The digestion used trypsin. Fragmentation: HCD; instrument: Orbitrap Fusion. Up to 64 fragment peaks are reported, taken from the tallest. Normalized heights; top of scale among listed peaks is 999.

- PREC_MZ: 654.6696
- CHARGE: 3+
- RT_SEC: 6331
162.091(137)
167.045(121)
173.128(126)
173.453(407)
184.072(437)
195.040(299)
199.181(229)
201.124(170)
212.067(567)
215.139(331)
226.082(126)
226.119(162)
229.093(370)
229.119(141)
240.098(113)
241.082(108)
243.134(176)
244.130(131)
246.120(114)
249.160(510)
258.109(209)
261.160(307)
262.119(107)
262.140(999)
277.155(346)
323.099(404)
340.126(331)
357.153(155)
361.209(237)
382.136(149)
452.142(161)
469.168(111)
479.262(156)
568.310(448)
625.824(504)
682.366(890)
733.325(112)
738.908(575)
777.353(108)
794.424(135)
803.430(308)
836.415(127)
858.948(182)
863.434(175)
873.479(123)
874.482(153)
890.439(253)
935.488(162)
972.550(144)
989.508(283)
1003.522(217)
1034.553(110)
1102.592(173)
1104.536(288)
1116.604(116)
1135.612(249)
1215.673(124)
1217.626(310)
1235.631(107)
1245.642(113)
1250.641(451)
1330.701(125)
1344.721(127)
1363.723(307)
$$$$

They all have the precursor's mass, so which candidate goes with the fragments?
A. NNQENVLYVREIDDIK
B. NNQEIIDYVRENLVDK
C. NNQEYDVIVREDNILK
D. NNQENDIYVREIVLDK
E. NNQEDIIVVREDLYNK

Answer: B
How many b and y ions match? 4 for A, 14 for B, 4 for C, 5 for D and 7 for E.

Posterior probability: 99%
Marked peaks:
mz,ion
262.140,y2
361.209,y3
873.479,y7
972.550,y8
1135.612,y9
568.310,y9^2
1250.641,y10
625.824,y10^2
1363.723,y11
682.366,y11^2
738.908,y12^2
803.430,y13^2
229.093,b2
357.153,b3
244.130,y2-H2O
794.424,y13-H2O^2
858.948,y14-NH3^2
212.067,b2-NH3
340.126,b3-NH3
469.168,b4-NH3
201.124,int ID-CO
215.139,int EI-CO
229.119,int ID
240.098,int QE-H2O
243.134,int EI
258.109,int QE